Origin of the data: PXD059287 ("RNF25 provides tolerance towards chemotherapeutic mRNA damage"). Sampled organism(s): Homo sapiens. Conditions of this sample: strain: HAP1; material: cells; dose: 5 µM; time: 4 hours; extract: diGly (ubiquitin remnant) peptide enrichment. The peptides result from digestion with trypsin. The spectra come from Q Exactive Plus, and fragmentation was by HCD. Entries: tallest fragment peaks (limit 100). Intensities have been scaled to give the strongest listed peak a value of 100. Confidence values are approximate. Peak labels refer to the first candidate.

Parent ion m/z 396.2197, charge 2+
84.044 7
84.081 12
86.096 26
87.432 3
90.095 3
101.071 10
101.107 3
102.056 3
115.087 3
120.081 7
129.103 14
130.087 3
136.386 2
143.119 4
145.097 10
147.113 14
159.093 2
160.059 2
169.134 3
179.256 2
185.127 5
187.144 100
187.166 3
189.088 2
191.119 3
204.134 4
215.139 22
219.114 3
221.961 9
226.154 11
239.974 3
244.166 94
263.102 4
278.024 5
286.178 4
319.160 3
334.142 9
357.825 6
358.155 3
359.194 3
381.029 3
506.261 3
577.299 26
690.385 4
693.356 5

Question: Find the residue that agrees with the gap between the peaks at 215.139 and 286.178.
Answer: The gap comes to 71.039. The residue that fits is alanine (A), residue mass 71.037.

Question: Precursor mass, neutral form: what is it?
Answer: Applying (m/z − 1.00728) × 2 yields 790.425 Da.

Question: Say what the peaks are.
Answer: y1 +K 147.113, y2 +P 244.166, y3 +D 359.194, y4 +F 506.261, y5 +A 577.299, y6 +L 690.385, b2 +TL 215.139, b3 +A 286.178, y1-H2O 129.103, y1-NH3 130.087, y2-H2O 226.154, a2 187.144, internal LA 185.127, internal AF-CO 191.119, internal AF 219.114, internal FD 263.102, internal AFD 334.142, immonium K-NH3 84.081, immonium L/I 86.096, immonium K 101.107, immonium F 120.081

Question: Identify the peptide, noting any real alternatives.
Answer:
1) TLAFDPK, 99%